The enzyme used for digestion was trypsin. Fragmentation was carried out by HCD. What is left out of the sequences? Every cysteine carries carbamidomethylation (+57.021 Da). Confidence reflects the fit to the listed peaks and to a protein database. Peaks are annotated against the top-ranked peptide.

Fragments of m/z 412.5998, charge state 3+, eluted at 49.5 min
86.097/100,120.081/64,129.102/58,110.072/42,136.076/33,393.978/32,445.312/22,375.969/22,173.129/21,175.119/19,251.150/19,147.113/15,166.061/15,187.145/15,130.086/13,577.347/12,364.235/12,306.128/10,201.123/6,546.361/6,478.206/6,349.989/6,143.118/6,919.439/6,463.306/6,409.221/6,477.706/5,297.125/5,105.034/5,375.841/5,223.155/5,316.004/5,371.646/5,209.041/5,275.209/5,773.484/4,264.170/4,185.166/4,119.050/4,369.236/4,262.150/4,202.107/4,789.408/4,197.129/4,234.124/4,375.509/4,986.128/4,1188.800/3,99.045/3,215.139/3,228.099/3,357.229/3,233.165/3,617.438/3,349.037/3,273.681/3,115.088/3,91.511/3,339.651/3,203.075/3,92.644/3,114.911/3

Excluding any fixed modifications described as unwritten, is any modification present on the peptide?
No.

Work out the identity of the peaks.
y1 (147.11) | y2 (275.21) | y4 (445.31) | y5 (546.36) | y5²⁺ (273.68) | y7 (773.48) | b2 (251.15) | b3 (364.24) | b4 (463.31) | b5 (577.35) | y1-H2O (129.10) | y1-NH3 (130.09) | a2 (223.16) | imm L/I (86.10) | imm H (110.07)

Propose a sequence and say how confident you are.
IHLVNLTGLKK (confidence 99%)

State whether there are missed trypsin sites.
1, on the C-terminal side of K10.

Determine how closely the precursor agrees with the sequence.
m/z calculated: 412.5993. Resulting error: +1.2 ppm.

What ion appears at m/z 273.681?
mz=273.681; ion=y5²⁺; description=the last 5 residues (TGLKK), charge 2+

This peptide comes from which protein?
DNA-directed RNA polymerase, mitochondrial (POLRMT, O00411), residues 843 to 853.